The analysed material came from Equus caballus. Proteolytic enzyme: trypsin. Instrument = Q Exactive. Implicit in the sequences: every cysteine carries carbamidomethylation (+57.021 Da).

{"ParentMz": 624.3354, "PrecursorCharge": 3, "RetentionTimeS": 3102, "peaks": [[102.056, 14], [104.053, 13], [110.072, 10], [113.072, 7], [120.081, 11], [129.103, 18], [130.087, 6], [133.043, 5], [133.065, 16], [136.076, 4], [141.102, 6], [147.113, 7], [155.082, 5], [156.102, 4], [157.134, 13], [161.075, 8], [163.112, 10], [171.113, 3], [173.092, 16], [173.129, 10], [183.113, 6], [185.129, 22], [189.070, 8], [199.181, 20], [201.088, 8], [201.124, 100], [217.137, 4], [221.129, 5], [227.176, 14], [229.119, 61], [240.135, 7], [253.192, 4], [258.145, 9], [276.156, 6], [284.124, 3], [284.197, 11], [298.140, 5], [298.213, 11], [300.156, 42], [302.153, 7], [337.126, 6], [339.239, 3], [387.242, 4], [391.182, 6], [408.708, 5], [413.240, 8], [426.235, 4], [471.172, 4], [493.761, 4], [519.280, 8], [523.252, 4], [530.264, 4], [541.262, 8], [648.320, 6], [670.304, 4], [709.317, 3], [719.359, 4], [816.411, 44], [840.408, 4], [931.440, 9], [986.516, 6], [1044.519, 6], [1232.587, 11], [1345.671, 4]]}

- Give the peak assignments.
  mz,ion
147.11,y1
276.16,y2
391.18,y3
519.28,y4
648.32,y5
719.36,y6
816.41,y7
408.71,y7²⁺
931.44,y8
1044.52,y9
1232.59,y11
1345.67,y12
229.12,b2
300.16,b3
413.24,b4
129.10,y1-H2O
130.09,y1-NH3
258.15,y2-H2O
201.12,a2
157.13,LA-CO internal
161.08,GM-CO internal
171.11,LG internal
173.09,AE-CO internal
185.13,LA internal
189.07,GM internal
199.18,IL-CO internal
201.09,AE internal
227.18,IL internal
284.12,DPA internal
284.20,LLG internal
298.14,PAE internal
298.21,LAI internal
302.15,LGM internal
426.24,PAEK internal
541.26,PAEKD internal
670.30,PAEKDE internal
102.06,E immonium
104.05,M immonium

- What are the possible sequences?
  - DLAILLGMLDPAEKDEK 0.99

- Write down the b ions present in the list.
  b2, b3 and b4.